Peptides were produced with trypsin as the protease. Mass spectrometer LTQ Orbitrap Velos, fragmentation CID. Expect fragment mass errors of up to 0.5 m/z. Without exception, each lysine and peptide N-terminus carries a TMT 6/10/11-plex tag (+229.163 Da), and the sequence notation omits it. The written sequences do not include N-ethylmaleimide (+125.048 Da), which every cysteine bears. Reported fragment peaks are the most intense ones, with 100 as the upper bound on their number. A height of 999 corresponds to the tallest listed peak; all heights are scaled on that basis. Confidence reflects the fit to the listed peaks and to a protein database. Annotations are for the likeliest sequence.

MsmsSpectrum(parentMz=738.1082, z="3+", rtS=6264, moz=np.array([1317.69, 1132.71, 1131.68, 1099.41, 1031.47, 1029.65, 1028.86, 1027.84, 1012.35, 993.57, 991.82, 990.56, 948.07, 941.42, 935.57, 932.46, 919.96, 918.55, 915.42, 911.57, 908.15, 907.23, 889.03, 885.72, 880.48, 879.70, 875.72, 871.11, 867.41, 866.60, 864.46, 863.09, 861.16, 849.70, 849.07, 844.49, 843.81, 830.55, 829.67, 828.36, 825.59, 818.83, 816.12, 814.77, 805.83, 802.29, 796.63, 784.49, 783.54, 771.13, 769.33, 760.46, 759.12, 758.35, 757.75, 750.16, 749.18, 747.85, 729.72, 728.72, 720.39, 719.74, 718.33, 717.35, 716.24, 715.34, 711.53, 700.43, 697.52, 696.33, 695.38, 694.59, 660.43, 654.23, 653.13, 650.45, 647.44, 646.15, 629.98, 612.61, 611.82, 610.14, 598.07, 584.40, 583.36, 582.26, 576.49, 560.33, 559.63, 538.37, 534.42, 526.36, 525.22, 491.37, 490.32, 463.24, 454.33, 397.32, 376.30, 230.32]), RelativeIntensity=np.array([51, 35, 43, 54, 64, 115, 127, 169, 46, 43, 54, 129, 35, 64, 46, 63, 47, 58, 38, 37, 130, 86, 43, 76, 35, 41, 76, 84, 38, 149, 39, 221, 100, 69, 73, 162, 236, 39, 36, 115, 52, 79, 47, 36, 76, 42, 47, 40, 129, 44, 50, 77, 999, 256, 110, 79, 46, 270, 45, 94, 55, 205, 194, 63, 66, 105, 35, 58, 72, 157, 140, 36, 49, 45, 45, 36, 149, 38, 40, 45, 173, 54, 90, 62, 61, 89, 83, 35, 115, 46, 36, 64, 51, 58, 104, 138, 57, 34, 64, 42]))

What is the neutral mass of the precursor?
M = (m/z − 1.00728) × 3 = 2211.303 Da.

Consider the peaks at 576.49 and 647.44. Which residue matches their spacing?
The distance between the peaks is 70.95, which fits the residue mass of alanine (A), 71.04.

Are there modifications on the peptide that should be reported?
No.

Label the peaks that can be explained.
* 376.30 = y1 +K
* 463.24 = y2 +S
* 576.49 = y3 +L
* 647.44 = y4 +A
* 990.56 = y7 +PFV
* 747.85 = y9^2 +KF
* 871.11 = y11^2 +MD
* 935.57 = y12^2 +E
* 718.33 = b4
* 611.82 = b6^2 +KF
* 660.43 = b7^2 +P
* 783.54 = b9^2 +FV
* 866.60 = b11-H2O^2

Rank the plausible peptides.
{"LEMDKFPFVALSK": 0.99}